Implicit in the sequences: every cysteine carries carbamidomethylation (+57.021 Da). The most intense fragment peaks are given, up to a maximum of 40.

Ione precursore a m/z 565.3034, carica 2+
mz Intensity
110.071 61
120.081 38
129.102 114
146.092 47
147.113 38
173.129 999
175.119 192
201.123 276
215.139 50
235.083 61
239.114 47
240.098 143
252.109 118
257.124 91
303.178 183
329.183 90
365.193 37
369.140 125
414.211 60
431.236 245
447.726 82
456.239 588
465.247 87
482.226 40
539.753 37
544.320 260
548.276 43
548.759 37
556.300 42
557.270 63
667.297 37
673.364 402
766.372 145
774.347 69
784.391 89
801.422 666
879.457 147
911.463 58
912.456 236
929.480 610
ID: SIQQELQQR - 0.99
Mods: none | Molecular formula: C46H80N16O17 | Calculated monoisotopic mass: 1128.5887 Da | Error: +3.1 ppm | Explained intensity: 77% | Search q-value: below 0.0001 | Observed mass: 1128.592 Da
Matched peaks:
y1+	175.119
y2+	303.178
y3+	431.236
y4+	544.320
y5+	673.364
y6+	801.422
y7+	929.480
y7++	465.247
b2+	201.123
b3+	329.183
y3-NH3+	414.211
y6-NH3+	784.391
y7-H2O+	911.463
y7-NH3+	912.456
y7-H2O++	456.239
a2+	173.129
precursor-H2O++	556.300
int. QQ	257.124

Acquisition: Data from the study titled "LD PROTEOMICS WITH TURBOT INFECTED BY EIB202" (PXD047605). Sample origin: Scophthalmus maximus. The sample: material: liver lipid droplets; time: 48 hours post-injection; treatment: PBS injection (control). Proteolytic enzyme: trypsin. MS/MS on Q Exactive HF, fragmentation by HCD.